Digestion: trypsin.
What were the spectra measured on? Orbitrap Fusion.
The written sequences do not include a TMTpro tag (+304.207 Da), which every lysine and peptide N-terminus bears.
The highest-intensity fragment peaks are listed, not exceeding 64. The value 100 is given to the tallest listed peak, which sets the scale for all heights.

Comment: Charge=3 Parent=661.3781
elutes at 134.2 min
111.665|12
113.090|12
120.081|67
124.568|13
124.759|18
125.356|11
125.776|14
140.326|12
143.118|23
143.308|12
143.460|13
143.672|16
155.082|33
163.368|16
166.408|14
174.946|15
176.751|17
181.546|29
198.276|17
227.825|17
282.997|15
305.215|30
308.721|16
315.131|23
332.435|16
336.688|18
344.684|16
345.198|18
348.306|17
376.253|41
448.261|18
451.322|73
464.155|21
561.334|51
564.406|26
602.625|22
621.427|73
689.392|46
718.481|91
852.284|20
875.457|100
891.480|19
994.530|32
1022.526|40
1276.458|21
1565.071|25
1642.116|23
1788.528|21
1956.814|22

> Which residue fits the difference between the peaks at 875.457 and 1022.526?
The match is phenylalanine (F): gap 147.069, residue mass 147.068.

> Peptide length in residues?
Residue count: 13.

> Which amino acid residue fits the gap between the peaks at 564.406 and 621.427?
The difference is 57.021, which corresponds to glycine (G), residue mass 57.021.

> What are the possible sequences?
1) AGQQEGFLEPGLK | firm, 99%

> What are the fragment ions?
120.08 [Imm-F], 155.08 [internal-PG], 305.22 [cleaved tag], 315.13 [internal-QEG], 376.25 [b1], 451.32 [y1], 561.33 [b3], 564.41 [y2], 621.43 [y3], 689.39 [b4], 718.48 [y4], 875.46 [b6], 994.53 [a7], 1022.53 [b7]

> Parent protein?
Transport and Golgi organization protein 1 homolog (Mia3, Q8BI84), residues 590 to 602.

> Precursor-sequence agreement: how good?
From the calculated m/z, 661.3783, an error of -0.3 ppm follows.

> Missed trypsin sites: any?
None.

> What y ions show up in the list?
y1, y2, y3 and y4.